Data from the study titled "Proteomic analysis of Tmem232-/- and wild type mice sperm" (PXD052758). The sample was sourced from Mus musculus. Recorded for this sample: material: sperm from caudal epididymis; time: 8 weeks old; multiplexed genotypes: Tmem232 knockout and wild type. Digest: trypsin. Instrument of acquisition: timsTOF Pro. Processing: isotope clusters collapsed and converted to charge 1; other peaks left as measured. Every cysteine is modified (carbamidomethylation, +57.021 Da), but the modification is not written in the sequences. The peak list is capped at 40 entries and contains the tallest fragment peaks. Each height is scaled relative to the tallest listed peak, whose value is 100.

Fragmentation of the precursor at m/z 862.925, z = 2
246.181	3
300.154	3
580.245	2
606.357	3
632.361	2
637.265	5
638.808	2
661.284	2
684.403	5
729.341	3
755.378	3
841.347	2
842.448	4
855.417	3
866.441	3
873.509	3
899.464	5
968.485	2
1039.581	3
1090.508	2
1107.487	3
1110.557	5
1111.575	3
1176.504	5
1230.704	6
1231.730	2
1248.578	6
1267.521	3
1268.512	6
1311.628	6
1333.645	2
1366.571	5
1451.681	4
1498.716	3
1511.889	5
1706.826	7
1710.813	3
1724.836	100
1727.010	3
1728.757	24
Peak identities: 246.181: y_2 | 866.441: y_7 | 1107.487: b_10 | 1110.557: y_9 | 1267.521: b_11 | 1311.628: y_11 | 1366.571: b_12 | 1724.836: parent
ID: GVAWSNPFPECVIVK and a sodium ion in place of a proton (+21.982 Da), position not fixed by the fragments
Probability: 0.40
Neutral mass: 1723.835 Da